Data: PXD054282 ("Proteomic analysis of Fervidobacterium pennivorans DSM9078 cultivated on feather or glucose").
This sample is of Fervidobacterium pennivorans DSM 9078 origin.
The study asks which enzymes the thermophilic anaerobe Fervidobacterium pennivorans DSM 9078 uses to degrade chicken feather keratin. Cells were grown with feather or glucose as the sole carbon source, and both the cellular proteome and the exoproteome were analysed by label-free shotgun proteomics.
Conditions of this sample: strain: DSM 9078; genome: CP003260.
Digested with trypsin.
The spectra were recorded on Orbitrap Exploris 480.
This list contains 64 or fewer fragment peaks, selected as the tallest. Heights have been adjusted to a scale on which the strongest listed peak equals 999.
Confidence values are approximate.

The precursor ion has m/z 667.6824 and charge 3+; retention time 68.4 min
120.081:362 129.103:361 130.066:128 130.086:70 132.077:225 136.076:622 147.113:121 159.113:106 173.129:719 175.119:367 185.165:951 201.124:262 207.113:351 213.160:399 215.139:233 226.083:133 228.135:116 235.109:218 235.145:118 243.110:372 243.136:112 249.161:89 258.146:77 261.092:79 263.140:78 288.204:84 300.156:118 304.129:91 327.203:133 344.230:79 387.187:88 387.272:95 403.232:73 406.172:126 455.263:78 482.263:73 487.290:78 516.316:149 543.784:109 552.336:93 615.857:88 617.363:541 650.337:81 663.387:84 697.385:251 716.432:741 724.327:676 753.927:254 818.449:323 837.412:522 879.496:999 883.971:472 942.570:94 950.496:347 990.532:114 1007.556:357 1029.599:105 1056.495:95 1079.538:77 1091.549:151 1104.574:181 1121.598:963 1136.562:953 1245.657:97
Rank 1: AYMEIYKELRPGEVFR
P(correct): 90%
Other contenders: -
Modifications: none
Cleavages seen: 6 of 15
Organism: Fervidobacterium pennivorans
Observed mass: 2000.025 Da
What each peak is: 120.081 imm(F) | 136.076 imm(Y) | 175.119 y1 | 207.113 a2 | 235.109 b2 | 615.857 y10++ | 697.385 y11++ | 753.927 y12++ | 818.449 y13++ | 883.971 y14++
Probable second peptide in the scan: VINQYVTEVLR (2+), giving 213.160 b2 | 288.204 y2 | 327.203 b3 | 387.272 y3 | 455.263 b4 | 516.316 y4 | 617.363 y5 | 716.432 y6 | 879.496 y7 | 1007.556 y8 | 1121.598 y9